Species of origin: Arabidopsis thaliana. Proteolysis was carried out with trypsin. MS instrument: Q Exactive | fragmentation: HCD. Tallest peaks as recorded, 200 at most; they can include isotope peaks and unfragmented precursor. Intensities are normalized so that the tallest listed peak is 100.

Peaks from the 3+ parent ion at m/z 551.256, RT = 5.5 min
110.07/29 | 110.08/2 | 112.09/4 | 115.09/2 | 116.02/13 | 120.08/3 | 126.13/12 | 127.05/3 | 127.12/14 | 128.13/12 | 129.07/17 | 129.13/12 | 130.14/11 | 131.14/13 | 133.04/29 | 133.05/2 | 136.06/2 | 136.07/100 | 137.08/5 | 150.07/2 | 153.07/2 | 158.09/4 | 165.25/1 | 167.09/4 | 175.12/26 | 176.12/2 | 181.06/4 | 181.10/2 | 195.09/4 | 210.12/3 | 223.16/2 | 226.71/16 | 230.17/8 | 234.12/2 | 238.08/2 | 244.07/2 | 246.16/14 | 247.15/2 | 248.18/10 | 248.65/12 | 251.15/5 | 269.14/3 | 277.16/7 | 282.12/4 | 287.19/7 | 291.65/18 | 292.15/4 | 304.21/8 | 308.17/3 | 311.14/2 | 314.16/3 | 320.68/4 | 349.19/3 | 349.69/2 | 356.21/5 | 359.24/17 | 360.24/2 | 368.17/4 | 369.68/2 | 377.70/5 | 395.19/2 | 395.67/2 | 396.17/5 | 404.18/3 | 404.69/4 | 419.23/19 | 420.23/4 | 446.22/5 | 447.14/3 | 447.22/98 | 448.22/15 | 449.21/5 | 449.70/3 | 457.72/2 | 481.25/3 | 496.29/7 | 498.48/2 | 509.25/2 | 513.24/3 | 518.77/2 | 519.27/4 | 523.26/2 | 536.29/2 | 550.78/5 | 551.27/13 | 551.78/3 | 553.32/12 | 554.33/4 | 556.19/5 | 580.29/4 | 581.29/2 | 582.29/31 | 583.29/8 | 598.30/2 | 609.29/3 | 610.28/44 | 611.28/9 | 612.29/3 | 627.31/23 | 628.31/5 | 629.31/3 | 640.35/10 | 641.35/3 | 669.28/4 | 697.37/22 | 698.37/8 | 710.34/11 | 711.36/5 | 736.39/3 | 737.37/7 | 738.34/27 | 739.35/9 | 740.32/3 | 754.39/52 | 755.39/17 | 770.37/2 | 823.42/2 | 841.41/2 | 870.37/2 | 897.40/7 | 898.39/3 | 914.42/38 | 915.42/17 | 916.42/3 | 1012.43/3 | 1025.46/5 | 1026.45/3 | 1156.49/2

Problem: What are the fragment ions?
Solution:
- 110.07: H immonium
- 112.09: R-17 immonium
- 126.13: tag reporter
- 127.12: tag reporter
- 128.13: tag reporter
- 129.13: tag reporter
- 130.14: tag reporter
- 131.14: tag reporter
- 133.04: C(cam) immonium
- 136.07: Y immonium
- 137.08: Y immonium M+1
- 158.09: y1-17
- 167.09: GH-28 internal
- 175.12: y1
- 176.12: y1 M+1
- 195.09: GH internal
- 223.16: HL-28 internal
- 230.17: tag ion
- 246.16: y2
- 247.15: y2 M+1
- 248.65: y4^2+
- 251.15: HL internal
- 277.16: y5^2+
- 282.12: SGH internal
- 287.19: b1
- 308.17: GHL internal
- 320.68: y6^2+
- 349.19: y7^2+
- 349.69: y7^2+ M+1
- 359.24: y3
- 360.24: y3 M+1
- 377.70: y8^2+
- 419.23: a2
- 420.23: a2 M+1
- 447.22: b2
- 448.22: b2 M+1
- 457.72: y9^2+
- 496.29: y4
- 513.24: y10-17^2+
- 536.29: y5-17
- 553.32: y5
- 554.33: y5 M+1
- 582.29: a3
- 583.29: a3 M+1
- 610.28: b3
- 611.28: b3 M+1
- 612.29: b3 M+2
- 640.35: y6
- 641.35: y6 M+1
- 697.37: y7
- 698.37: y7 M+1
- 710.34: a4
- 711.36: a4 M+1
- 736.39: y8-18
- 737.37: y8-17
- 738.34: b4
- 739.35: b4 M+1
- 754.39: y8
- 755.39: y8 M+1
- 897.40: y9-17
- 898.39: y9-17 M+1
- 914.42: y9
- 915.42: y9 M+1
- 916.42: y9 M+2
- 1012.43: b7
- 1025.46: y10-17
- 1026.45: y10-17 M+1

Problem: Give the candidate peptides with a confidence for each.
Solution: [+229.1629]-GC[+57.0215]YQC[+57.0215]GGSGHLAR
Probability: 99%

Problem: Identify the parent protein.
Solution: Cold shock protein 1 (CSP1, O65639), residues 254 to 266 (other genes whose proteins hold it: 4).